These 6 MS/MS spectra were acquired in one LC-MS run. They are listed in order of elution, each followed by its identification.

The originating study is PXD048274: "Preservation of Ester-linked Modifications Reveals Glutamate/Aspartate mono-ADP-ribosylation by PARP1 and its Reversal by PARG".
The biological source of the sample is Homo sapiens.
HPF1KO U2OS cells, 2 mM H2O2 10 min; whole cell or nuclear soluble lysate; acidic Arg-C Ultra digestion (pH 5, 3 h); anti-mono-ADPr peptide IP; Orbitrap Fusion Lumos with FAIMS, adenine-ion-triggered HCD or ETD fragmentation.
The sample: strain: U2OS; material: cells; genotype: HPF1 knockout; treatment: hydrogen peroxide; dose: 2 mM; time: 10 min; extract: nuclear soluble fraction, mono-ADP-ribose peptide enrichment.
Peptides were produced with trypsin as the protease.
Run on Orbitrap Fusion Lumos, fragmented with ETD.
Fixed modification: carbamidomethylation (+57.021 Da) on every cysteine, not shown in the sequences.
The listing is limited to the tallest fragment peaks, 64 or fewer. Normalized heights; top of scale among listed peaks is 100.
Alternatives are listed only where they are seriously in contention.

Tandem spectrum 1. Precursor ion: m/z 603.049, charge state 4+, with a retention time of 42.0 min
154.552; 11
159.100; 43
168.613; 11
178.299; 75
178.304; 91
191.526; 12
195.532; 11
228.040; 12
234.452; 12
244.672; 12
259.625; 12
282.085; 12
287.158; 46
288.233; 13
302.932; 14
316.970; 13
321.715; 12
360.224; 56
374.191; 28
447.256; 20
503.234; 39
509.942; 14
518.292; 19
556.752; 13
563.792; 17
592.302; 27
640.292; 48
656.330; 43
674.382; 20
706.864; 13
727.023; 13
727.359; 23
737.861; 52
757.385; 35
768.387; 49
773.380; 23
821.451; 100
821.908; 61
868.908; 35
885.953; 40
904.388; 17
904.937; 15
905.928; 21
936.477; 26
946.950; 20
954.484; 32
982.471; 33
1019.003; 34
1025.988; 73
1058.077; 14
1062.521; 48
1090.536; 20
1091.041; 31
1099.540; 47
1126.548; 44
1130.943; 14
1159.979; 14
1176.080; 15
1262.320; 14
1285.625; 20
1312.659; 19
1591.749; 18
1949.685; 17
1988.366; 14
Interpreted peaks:
* 159.10 = z1 +R
* 287.16 = z2 +Q
* 374.19 = z3 +S
* 503.23 = z4 +E
* 640.29 = z5 +H
* 768.39 = z6 +K
* 563.79 = z9++ +KTE
* 592.30 = z10++ +G
* 656.33 = z11++ +Q
* 737.86 = z12++ +Y
* 868.91 = z14++ +FD
* 946.95 = z16++ +VG
* 982.47 = z17++ +A
* 1025.99 = z18++ +S
* 727.02 = z19+++ +K
* 360.22 = c3 +VDK
* 447.26 = c4 +S
* 518.29 = c5 +A
* 674.38 = c7 +VG
* 821.45 = c8 +F
* 936.48 = c9 +D
* 1099.54 = c10 +Y
* 706.86 = c13++ +QGK
* 757.39 = c14++ +T
* 821.91 = c15++ +E
* 885.95 = c16++ +K
* 954.48 = c17++ +H
* 1019.00 = c18++ +E
* 1062.52 = c19++ +S
* 1126.55 = c20++ +Q
* 1312.66 = z11+H
* 727.36 = z19+++ isotope
Ranked matches:
  VDKSAVGFDYQGKTEKHESQR	confident

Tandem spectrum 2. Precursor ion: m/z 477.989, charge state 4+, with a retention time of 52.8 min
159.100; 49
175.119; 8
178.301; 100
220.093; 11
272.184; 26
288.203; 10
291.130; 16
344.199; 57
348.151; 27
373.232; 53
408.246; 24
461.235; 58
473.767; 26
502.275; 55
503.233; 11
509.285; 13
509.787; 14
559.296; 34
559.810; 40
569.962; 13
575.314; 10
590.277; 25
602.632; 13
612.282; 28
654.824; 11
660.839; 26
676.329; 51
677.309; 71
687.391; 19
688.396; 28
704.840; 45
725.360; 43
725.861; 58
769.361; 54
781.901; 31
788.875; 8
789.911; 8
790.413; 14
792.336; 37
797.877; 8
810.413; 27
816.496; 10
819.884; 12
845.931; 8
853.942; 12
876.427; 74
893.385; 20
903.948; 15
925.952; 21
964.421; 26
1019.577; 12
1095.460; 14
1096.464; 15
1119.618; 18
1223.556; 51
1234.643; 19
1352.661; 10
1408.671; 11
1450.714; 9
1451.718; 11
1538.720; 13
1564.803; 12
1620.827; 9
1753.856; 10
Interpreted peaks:
* 175.12 = y1 +R
* 288.20 = y2 +L
* 575.31 = y5 +GET
* 159.10 = z1 +R
* 272.18 = z2 +L
* 373.23 = z3 +T
* 502.28 = z4 +E
* 559.30 = z5 +G
* 687.39 = z6 +K
* 344.20 = z6++
* 408.25 = z7++ +K
* 473.77 = z8++ +M
* 509.29 = z9++ +A
* 559.81 = z10++ +T
* 660.84 = z12++ +SD
* 725.36 = z13++ +E
* 781.90 = z14++ +L
* 810.41 = z15++ +G
* 845.93 = z16++ +A
* 602.63 = z17+++ +D
* 220.09 = c2 +SD
* 291.13 = c3 +A
* 348.15 = c4 +G
* 461.24 = c5 +L
* 590.28 = c6 +E
* 677.31 = c7 +S
* 792.34 = c8 +D
* 893.39 = c9 +T
* 964.42 = c10 +A
* 1095.46 = c11 +M
* 1223.56 = c12 +K
* 612.28 = c12++
* 676.33 = c13++ +K
* 1408.67 = c14 +G
* 704.84 = c14++
* 769.36 = c15++ +E
* 819.88 = c16++ +T
* 876.43 = c17++ +L
* 688.40 = z6+H
* 816.50 = z7+H
* 1119.62 = z10+H
* 1234.64 = z11+H
* 1450.71 = z13+H
* 1620.83 = z15+H
* 509.79 = z9++ isotope
* 725.86 = z13++ isotope
* 1096.46 = c11 isotope
* 1451.72 = z13+H isotope
Ranked matches:
  SDAGLESDTAMKKGETLR	confident

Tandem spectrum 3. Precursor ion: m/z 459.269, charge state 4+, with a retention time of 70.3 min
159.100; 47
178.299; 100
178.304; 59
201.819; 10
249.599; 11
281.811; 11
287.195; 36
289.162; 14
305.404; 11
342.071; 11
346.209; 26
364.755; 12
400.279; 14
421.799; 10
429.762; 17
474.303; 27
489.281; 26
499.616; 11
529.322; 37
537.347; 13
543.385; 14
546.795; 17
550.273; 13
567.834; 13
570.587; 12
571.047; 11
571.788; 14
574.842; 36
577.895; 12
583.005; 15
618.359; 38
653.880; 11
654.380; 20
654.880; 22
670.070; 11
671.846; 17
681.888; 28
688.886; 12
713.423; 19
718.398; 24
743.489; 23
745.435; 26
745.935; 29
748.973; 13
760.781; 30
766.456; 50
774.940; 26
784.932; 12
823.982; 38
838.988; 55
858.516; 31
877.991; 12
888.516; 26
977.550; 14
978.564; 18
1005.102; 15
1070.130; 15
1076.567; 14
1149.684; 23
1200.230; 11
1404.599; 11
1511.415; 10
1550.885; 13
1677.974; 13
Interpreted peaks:
* 159.10 = z1 +R
* 287.20 = z2 +K
* 400.28 = z3 +I
* 529.32 = z4 +E
* 977.55 = z8
* 489.28 = z8++
* 546.80 = z9++ +D
* 745.44 = z12++ +KRL
* 583.01 = z15+++ +TVG
* 346.21 = c4
* 474.30 = c5 +K
* 743.49 = c7 +RL
* 858.52 = c8 +D
* 429.76 = c8++
* 567.83 = c10++ +YI
* 618.36 = c11++ +T
* 653.88 = c12++ +A
* 718.40 = c13++ +E
* 774.94 = c14++ +I
* 838.99 = c15++ +K
* 978.56 = z8+H
* 745.94 = z12++ isotope
Ranked matches:
  ATVGKRLDYITAEIKR	confident

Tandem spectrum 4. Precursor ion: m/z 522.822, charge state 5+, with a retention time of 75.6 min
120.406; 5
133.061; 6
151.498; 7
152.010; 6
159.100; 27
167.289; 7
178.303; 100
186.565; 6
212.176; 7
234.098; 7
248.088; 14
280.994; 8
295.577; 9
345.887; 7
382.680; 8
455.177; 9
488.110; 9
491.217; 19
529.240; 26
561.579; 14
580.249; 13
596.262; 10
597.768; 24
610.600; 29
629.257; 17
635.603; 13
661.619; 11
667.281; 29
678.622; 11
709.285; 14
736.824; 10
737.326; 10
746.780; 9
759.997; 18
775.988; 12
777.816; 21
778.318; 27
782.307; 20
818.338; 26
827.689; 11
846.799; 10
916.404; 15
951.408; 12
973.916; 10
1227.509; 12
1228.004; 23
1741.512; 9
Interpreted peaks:
* 159.10 = z1 +R
* 580.25 = z4 +EYE
* 667.28 = z5 +S
* 782.31 = z6 +D
* 529.24 = z8++ +KF
* 597.77 = z9++ +H
* 491.22 = z11+++ +NY
* 661.62 = z16+++
* 133.06 = c1 +D
* 248.09 = c2 +D
* 629.26 = c5 +SFF
* 709.29 = c12++
* 777.82 = c13++ +H
* 561.58 = c14+++ +K
* 610.60 = c15+++ +F
* 818.34 = c20+++
* 778.32 = c13++ isotope
Ranked matches:
  DDSFFGETSHNYHKFDSEYER	confident

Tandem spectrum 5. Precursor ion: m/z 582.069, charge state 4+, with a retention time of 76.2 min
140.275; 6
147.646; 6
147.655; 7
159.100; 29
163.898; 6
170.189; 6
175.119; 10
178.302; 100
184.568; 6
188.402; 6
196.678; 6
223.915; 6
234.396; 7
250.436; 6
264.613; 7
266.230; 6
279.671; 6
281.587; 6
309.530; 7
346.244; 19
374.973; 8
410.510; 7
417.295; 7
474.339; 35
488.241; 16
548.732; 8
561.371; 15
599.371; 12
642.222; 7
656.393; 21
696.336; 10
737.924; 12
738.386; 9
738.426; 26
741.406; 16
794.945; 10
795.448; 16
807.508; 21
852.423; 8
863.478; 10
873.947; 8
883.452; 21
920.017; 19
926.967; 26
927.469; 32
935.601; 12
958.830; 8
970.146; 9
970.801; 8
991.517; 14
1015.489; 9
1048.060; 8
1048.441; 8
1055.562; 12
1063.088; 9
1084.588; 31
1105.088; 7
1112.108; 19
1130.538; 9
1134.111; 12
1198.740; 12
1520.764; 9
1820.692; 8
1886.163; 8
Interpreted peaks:
* 175.12 = y1 +R
* 159.10 = z1 +R
* 488.24 = z4 +MPT
* 738.39 = z6 +HL
* 852.42 = z7 +N
* 1015.49 = z8 +Y
* 696.34 = z11++ +VYN
* 883.45 = z14++ +FVK
* 926.97 = z15++ +S
* 741.41 = z18+++ +KIK
* 346.24 = c3 +SKI
* 474.34 = c4 +K
* 561.37 = c5 +S
* 807.51 = c7 +FV
* 935.60 = c8 +K
* 599.37 = c10++ +VY
* 656.39 = c11++ +N
* 737.92 = c12++ +Y
* 794.95 = c13++ +N
* 863.48 = c14++ +H
* 920.02 = c15++ +L
* 1084.59 = c18++ +MPT
* 1130.54 = z9+H
* 1520.76 = z12+H
* 795.45 = c13++ isotope
* 927.47 = z15++ isotope
Ranked matches:
  SKIKSFVKVYNYNHLMPTR	confident

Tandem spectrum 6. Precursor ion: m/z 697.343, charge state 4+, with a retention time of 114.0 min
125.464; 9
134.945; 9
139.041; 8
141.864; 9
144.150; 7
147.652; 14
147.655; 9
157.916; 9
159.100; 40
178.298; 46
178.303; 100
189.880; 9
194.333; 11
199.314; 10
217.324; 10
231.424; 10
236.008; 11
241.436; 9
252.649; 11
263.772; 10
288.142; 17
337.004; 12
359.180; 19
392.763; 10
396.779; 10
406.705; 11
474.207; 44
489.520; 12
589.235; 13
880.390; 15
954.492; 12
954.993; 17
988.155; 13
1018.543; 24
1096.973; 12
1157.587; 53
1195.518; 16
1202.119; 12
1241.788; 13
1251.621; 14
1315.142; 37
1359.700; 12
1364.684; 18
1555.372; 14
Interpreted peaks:
* 159.10 = z1 +R
* 288.14 = z2 +E
* 359.18 = z3 +A
* 474.21 = z4 +D
* 589.24 = z5 +D
* 880.39 = z7 +KY
* 954.49 = c15++
* 1018.54 = c16++ +K
* 1157.59 = c18++ +YD
* 1315.14 = c21++ +DAE
* 954.99 = c15++ isotope
Ranked matches:
  (ac)-ATNFLAHEKIWFDKFKYDDAER	probable